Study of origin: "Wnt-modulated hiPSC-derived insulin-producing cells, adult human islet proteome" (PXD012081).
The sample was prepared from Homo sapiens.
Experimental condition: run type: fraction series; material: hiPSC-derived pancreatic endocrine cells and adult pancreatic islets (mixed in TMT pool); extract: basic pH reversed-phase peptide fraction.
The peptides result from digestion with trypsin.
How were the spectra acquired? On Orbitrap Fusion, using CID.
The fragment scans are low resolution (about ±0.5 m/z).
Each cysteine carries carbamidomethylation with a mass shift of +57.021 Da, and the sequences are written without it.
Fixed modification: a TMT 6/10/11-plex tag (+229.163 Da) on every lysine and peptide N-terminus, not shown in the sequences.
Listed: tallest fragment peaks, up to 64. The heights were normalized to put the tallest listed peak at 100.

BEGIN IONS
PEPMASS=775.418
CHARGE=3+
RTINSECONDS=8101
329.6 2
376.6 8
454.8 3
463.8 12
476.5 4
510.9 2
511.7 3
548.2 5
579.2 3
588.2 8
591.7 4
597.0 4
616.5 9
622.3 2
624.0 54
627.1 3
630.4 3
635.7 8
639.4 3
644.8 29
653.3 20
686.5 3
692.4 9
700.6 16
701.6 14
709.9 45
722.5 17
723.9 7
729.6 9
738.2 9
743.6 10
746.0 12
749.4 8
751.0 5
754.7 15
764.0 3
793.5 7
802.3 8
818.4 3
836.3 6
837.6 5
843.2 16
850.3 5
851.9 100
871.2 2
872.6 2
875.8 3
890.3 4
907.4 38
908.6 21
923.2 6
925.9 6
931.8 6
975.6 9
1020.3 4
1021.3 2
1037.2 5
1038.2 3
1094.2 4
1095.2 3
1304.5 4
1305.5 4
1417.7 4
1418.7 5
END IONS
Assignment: VFDGTSSNGPLLGQVCSK (confident)
Modified residues: only the fixed ones
Formula: C95[13C]8H168N24[15N]2O32S
Monoisotopic mass: 2323.2248 Da
Bond coverage: 10 of 17
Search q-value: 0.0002
Protein match: CUB and zona pellucida-like domain-containing protein 1 (CUZD1, Q86UP6)
Organism: Homo sapiens
Neutral mass: 2323.232 Da
Residues the ladder does not order: V1-F2, D3-T5, S6-N8, G9-L11
Peak identities: 376.6 (y_1), 476.5 (b_2), 510.9 (y_7^2+), 630.4 (b_4-H2O), 635.7 (y_10-H2O^2+ or y_10-NH3^2+), 644.8 (y_10^2+), 653.3 (b_11^2+), 692.4 (y_11-H2O^2+), 700.6 (b_12-H2O^2+), 722.5 (y_4), 738.2 (b_13^2+), 749.4 (b_5), 802.3 (b_14^2+), 818.4 (b_6-H2O), 851.9 (b_15^2+), 907.4 (y_6), 931.8 (b_16^2+), 1417.7 (b_12), 1418.7 (b_12 iso1)